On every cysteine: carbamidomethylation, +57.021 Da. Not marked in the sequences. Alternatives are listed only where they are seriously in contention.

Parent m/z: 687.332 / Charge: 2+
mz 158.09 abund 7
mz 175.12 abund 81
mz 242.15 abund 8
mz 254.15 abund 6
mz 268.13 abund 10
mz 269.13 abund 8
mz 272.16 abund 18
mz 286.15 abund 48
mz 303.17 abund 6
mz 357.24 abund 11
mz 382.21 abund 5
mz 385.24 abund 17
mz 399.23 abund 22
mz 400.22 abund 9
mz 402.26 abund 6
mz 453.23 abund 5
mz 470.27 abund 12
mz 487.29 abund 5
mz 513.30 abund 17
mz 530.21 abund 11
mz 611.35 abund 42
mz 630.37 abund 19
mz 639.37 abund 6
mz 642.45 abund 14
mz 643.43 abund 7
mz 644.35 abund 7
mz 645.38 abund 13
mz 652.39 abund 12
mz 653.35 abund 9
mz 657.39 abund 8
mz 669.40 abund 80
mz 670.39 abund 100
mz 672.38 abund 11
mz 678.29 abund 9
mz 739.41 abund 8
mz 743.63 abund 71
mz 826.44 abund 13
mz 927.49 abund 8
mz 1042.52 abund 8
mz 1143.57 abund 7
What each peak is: y1-NH3+ = 158.09, y1+ = 175.12, y2-H2O+ = 286.15, y3-H2O+ = 399.23, y3-NH3+ = 400.22, b5-H2O+ = 530.21, y5+ = 611.35, y6+ = 739.41, y7+ = 826.44, y8+ = 927.49, y9+ = 1042.52, y10+ = 1143.57
Peptide call: ETTDTSQPPLER (99%)
Mods: none
Calculated monoisotopic mass: 1372.6470 Da
Share of listed intensity explained: 35%
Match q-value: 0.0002
From protein: Uncharacterized protein (TGME49_245640, A0A125YPZ5)
Position in protein: 162-173
Species: Toxoplasma gondii
Neutral mass: 1372.649 Da
Residues the ladder does not order: E1-T2, P8-E11

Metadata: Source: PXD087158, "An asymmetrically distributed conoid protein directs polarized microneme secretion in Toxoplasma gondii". The sample was sourced from Toxoplasma gondii ME49. Biotinylated proteins enriched on streptavidin magnetic beads, separated by SDS-PAGE, in-gel reduced, alkylated and trypsin-digested; peptides analysed by LC-MS/MS on Orbitrap Astral and Orbitrap Eclipse. Sample conditions: extract: streptavidin enrichment of biotinylated proteins, in-gel tryptic digest. Proteins were proteolysed with trypsin.